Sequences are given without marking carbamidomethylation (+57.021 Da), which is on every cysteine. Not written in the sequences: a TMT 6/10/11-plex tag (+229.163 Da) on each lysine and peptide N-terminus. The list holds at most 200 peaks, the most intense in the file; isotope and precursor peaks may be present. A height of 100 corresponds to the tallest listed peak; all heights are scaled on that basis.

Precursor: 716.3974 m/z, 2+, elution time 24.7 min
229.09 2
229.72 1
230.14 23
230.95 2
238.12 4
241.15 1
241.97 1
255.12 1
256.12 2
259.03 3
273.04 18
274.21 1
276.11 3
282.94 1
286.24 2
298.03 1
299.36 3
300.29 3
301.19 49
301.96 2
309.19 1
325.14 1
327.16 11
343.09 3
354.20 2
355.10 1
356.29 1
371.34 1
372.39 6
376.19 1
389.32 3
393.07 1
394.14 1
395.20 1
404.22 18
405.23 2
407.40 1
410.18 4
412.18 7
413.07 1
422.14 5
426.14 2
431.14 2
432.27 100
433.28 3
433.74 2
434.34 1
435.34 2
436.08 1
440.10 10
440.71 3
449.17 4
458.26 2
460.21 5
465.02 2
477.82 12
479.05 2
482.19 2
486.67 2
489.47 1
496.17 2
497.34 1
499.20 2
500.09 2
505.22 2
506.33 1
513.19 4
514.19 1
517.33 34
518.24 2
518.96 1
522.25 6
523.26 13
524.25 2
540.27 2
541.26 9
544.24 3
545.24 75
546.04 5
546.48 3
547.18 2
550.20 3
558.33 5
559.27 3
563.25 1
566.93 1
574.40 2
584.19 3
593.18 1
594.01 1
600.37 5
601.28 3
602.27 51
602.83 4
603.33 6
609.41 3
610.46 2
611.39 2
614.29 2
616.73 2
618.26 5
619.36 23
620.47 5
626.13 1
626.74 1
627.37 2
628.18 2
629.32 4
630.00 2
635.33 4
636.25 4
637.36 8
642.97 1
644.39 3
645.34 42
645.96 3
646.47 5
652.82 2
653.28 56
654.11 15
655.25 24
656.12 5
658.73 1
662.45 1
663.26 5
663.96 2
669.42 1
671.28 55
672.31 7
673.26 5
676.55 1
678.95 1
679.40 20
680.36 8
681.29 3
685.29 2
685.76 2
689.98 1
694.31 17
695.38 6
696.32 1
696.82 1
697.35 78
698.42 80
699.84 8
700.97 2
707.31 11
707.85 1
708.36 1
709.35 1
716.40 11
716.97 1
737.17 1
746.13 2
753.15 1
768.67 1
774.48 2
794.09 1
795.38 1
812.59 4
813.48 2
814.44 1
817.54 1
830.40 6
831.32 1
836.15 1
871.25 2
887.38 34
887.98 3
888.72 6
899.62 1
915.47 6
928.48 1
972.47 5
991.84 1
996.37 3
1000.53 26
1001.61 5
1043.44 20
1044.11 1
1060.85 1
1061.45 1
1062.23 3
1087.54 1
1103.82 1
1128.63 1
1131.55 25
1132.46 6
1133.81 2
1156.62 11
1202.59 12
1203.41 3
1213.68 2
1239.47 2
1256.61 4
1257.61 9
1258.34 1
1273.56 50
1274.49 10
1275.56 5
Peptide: AMIGDPTGALTR (99%)
PTMs: only the fixed ones
Elemental formula: C58[13C]4H107N16[15N]O19S
Calculated mass: 1430.7754 Da
Precursor error: +3.4 ppm
Intensity explained: 37%
Bond coverage: 10 of 11
Measured neutral mass: 1430.780 Da
Matched peaks: y2 = 276.11 | y3 = 389.32 | y4 = 460.21 | y6 = 618.26 | y8 = 830.40 | y9 = 887.38 | y10 = 1000.53 | y11 = 1131.55 | b1 = 301.19 | b2 = 432.27 | b3 = 545.24 | b4 = 602.27 | b7 = 915.47 | b8 = 972.47 | b9 = 1043.44 | b10 = 1156.62 | b11 = 1257.61 | y6-18 = 600.37 | a1 = 273.04 | a2 = 404.22 | a4 = 574.40 | y5 or a3 = 517.33 | prec-18^2+ = 707.31 | b2 isotope = 433.28 | y8 isotope = 831.32 | y10 isotope = 1001.61 | y11 isotope = 1132.46

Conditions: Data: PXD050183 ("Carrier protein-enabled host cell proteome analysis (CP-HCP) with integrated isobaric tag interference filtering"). Biological source: Escherichia coli. Sample details: strain: DH5-alpha; material: cell lysate digest; medium: LB broth. Cleaved with trypsin. Data were collected with CID fragmentation on Orbitrap Fusion. Fragment masses are of low resolution, good to about 0.5 m/z.